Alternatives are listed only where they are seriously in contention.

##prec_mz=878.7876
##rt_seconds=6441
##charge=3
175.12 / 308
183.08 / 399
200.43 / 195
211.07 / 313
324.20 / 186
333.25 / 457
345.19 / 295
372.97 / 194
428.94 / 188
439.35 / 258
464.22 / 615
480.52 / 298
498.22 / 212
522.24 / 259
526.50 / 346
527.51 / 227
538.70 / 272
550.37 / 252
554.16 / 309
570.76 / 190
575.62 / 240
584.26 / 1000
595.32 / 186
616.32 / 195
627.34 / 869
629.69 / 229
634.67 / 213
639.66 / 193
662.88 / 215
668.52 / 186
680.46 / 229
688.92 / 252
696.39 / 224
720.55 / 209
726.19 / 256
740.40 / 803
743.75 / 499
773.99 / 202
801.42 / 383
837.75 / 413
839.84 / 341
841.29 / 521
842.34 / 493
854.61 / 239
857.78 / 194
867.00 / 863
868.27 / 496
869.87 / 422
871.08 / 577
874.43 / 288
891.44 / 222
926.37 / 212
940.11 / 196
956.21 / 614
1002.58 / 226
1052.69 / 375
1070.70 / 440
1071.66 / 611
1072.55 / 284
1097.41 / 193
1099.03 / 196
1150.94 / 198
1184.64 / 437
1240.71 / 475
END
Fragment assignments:
| m/z | ion |
|---|---|
| 175.12 | y(1) +R |
| 333.25 | y(3) +SA |
| 464.22 | y(4) +M |
| 627.34 | y(5) +Y |
| 740.40 | y(6) +L |
| 1071.66 | y(9) +DDT |
| 1184.64 | y(10) +L |
| 869.87 | y(16)²⁺ |
| 696.39 | b(7) |
| 1240.71 | b(13) |
| 726.19 | b(15)²⁺ +PL |
| 839.84 | b(17)²⁺ +LD |
| 688.92 | y(12)-H2O²⁺ |
| 841.29 | y(15)²⁺ or y(7) |
| 1072.55 | y(9) M+1 |
First choice: GLPPALFTVGTADPLLDDTLYMSAR (99%)
Molecular formula: C119H188N28O37S
Error: -0.0 ppm
Intensity explained: 31%
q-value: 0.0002

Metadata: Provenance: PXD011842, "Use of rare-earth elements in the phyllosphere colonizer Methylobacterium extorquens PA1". Organism of origin: Methylorubrum extorquens PA1. The sample: strain: PA1; material: bacterial cells. Digest: trypsin. MS/MS on Orbitrap Fusion, fragmentation by HCD. Low-resolution MS/MS; allow 0.5 m/z on fragment masses.